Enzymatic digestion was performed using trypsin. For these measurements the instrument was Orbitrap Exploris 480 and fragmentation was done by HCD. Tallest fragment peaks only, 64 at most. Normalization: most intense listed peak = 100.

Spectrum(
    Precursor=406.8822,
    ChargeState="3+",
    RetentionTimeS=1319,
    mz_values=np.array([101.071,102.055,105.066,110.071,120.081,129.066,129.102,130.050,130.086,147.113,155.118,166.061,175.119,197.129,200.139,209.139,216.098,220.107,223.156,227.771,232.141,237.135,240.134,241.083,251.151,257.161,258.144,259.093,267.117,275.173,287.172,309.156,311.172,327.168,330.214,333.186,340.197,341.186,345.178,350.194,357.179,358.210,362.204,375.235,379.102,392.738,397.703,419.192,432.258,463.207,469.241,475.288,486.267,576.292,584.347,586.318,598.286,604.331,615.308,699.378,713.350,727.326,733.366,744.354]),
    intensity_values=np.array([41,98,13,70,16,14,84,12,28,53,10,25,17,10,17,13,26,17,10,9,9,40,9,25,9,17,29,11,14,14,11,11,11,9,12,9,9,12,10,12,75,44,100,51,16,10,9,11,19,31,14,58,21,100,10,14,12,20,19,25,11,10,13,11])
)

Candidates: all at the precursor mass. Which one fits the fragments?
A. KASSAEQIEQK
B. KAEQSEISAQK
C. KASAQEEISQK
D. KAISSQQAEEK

C (KASAQEEISQK). Series b and y, matched ions: 4 for A, 3 for B, 12 for C and 2 for D.

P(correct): 99%
Annotated peaks:
imm Q 101.071
imm E 102.055
y1-H2O 129.102
y1-NH3 130.086
y1 147.113
b2 200.139
y2-H2O 257.161
y2-NH3 258.144
y2 275.173
b3 287.172
a4 330.214
b4-H2O 340.197
b4-NH3 341.186
y3-NH3 345.178
b4 358.210
y3 362.204
b5-NH3 469.241
y4 475.288
b5 486.267
y5-H2O 586.318
b6-NH3 598.286
y5 604.331
b6 615.308
b7-NH3 727.326
y6 733.366
b7 744.354